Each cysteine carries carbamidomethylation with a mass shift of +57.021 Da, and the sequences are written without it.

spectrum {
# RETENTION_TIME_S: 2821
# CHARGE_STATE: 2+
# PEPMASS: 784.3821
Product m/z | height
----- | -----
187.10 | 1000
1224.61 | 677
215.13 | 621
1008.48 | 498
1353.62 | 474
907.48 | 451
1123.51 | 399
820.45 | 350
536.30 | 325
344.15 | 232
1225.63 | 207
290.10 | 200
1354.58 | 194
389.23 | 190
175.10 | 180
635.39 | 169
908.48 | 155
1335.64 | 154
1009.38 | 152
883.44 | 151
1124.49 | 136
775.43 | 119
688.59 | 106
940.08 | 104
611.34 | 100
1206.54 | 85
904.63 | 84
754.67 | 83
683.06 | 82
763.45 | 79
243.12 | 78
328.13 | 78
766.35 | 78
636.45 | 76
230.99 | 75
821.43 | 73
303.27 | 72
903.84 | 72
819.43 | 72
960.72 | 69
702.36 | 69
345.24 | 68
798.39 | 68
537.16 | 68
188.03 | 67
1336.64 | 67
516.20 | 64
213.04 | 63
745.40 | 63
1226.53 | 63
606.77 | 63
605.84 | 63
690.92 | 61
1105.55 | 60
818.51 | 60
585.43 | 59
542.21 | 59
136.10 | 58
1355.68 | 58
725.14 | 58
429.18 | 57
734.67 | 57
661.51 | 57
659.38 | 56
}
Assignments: 175.10 = y_1 +R; 290.10 = y_2 +D; 389.23 = y_3 +V; 536.30 = y_4 +F; 635.39 = y_5 +V; 763.45 = y_6 +Q; 820.45 = y_7 +G; 907.48 = y_8 +S; 1008.48 = y_9 +T; 1123.51 = y_10 +D; 1224.61 = y_11 +T; 1353.62 = y_12 +E; 215.13 = b_2 +TL; 344.15 = b_3 +E; 745.40 = y_6-H2O; 1105.55 = y_10-H2O; 1206.54 = y_11-H2O; 1335.64 = y_12-H2O; 542.21 = b_5-H2O; 187.10 = a_2; 775.43 = precursor-H2O++; 537.16 = y_4 M+1; 636.45 = y_5 M+1; 821.43 = y_7 M+1; 908.48 = y_8 M+1; 1009.38 = y_9 M+1; 1124.49 = y_10 M+1; 1225.63 = y_11 M+1; 1354.58 = y_12 M+1
Candidate peptides:
  TLETDTSGQVFVDR [almost certain]
PTMs: none
Matched intensity: 75%
Bond coverage: 12 of 13
Stretches of unproven order: T1-L2

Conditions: Proteolysis: trypsin. Fragmentation was carried out by HCD, with Orbitrap Fusion as the instrument. Fragment tolerance: 0.5 m/z.